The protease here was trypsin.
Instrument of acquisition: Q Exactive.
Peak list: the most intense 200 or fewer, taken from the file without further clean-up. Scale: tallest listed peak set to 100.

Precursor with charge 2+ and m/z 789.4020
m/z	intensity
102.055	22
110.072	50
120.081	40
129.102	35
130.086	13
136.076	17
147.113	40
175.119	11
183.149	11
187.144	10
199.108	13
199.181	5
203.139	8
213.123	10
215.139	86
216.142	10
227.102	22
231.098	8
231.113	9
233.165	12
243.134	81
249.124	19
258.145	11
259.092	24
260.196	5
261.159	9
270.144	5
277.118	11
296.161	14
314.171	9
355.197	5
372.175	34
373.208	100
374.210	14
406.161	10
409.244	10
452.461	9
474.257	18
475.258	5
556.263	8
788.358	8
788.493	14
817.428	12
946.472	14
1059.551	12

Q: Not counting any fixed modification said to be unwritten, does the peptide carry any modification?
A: No.

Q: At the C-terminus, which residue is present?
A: That is lysine (K).

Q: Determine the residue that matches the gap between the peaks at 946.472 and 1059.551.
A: A difference of 113.079 is observed; it matches leucine or isoleucine (L/I), residue mass 113.084.

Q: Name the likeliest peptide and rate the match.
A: IEEFLEETLTPEK (99%)

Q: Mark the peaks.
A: 373.208: y3; 215.139: a2; 243.134: b2; 120.081: F immonium; 147.113: y1; 129.102: y1-18; 372.175: b3; 259.092: int. EE; 102.055: E immonium; 227.102: int. PE; 249.124: int. EF-28; 474.257: y4; 374.210: y3 M+1; 946.472: y8; 130.086: y1-17; 199.108: int. TP; 1059.551: y9; 817.428: y7; 233.165: int. FL-28; 277.118: int. EF; 258.145: y2-18; 216.142: a2 M+1; 406.161: int. EEF; 261.159: int. FL; 231.098: int. ET; 355.197: y3-18; 475.258: y4 M+1